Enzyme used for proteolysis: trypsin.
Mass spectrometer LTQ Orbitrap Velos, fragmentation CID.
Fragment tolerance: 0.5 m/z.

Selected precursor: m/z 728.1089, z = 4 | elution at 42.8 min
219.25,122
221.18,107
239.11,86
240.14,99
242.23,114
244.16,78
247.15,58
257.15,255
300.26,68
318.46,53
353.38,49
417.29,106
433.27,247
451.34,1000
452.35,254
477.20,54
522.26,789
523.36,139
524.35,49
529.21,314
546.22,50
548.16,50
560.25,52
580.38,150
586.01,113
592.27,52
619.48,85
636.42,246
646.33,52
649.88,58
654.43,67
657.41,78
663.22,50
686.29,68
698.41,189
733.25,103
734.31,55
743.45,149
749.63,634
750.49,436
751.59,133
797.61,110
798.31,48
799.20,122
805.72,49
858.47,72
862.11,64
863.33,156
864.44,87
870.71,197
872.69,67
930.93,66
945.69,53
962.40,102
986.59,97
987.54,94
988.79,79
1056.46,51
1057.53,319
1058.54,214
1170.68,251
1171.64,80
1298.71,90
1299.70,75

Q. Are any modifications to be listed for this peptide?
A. Yes. To be listed: an iTRAQ 8-plex tag on the N-terminus, oxidation on M12 and an iTRAQ 8-plex tag on K20.

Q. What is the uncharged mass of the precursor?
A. 2908.406 Da, which is the difference m/z − 1.00728 multiplied by 4.

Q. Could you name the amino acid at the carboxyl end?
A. Lysine, i.e. K.

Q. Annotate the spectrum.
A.
451.34  y1
522.26  y2
749.63  b10(2+)
750.49  y4
1057.53  b6
529.21  b6(2+)
452.35  y1 isotope
1170.68  b7
433.27  b1
636.42  y3
1058.54  b6 isotope
870.71  y13(2+)
580.38  b2
743.45  b3
523.36  y2 isotope
751.59  y4 isotope
799.20  b11(2+)
586.01  b7(2+)
797.61  y12-18(2+)
962.40  y15(2+)
986.59  b5
1298.71  b8
619.48  y3-17
1171.64  b7 isotope
657.41  y9(2+)
1299.70  b8 isotope
858.47  b4
872.69  b12(2+)

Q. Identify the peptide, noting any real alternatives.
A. [iTRAQ8plex]-QFYDQALQQAVM[Oxidation]DDDANNAK[iTRAQ8plex]
Confidence: 99%

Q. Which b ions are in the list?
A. b1, b2, b3, b4, b5, b6, b7, b8, b10, b11 and b12.